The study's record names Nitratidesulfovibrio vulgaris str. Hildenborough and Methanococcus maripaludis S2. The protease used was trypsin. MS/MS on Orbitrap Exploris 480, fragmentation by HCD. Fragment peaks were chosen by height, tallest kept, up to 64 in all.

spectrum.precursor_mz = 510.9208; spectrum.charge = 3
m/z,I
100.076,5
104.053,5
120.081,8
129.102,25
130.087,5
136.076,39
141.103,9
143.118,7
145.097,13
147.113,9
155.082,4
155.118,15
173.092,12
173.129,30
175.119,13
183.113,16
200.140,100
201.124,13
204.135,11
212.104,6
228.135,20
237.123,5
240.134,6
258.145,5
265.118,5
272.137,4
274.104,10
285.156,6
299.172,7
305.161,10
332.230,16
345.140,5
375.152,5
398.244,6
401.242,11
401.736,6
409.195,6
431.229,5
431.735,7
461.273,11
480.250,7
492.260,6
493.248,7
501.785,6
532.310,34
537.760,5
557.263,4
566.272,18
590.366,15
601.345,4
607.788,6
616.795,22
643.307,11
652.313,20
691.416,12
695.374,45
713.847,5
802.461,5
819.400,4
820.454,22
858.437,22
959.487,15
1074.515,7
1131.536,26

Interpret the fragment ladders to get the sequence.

The precursor at m/z 510.9208, charge 3+, has a neutral mass of 1529.741 Da.

From the C-terminus, the y series, with water plus one proton (19.018) as its origin:
y1 147.113: +128.095 = K
y2 204.135: +57.022 = G
y3 332.230: +128.095 = K
y4 461.273: +129.043 = E
y5 532.310: +71.037 = A
y6 695.374: +163.064 = Y
y7 858.437: +163.063 = Y
y8 959.487: +101.050 = T
y9 1074.515: +115.028 = D
y10 1131.536: +57.021 = G
Interval from the last y ion to the full peptide (MH+): 399.21 = residues left unassigned

b fragments, read from the N-terminus, starting with one proton (1.007):
b2 228.135: +227.128 = a gap (could be A + R, or L/I + N, or Q + V, in either order)
b3 299.172: +71.037 = A

The complement of y 1131.536 lies 101.05 from b 299.172: T

These steps get as far as [227.128 Da]ATGDTYYAEKGK, leaving the gaps open.

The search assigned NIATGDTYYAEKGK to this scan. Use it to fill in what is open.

227.128 = NI (calculated 227.127)
Total: 1529.736 Da calculated, 1529.741 Da from the precursor.

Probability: 0.99
Assignments: y1-H2O (129.102) | y1-NH3 (130.087) | immonium Y (136.076) | internal AT-CO (145.097) | y1 (147.113) | internal AT-H2O (155.082) | internal AT (173.092) | a2 (200.140) | y2 (204.135) | b2 (228.135) | internal TY-CO (237.123) | y5-NH3^2 (258.145) | internal TY (265.118) | internal TGD (274.104) | b3 (299.172) | y3 (332.230) | internal ATGD (345.140) | internal TGDT (375.152) | y4 (461.273) | y8^2 (480.250) | y5 (532.310) | y9^2 (537.760) | y10-H2O^2 (557.263) | y10^2 (566.272) | y11-H2O^2 (607.788) | y11^2 (616.795) | y12-H2O^2 (643.307) | y12^2 (652.313) | y6 (695.374) | y7 (858.437) | y8 (959.487) | y9 (1074.515) | y10 (1131.536)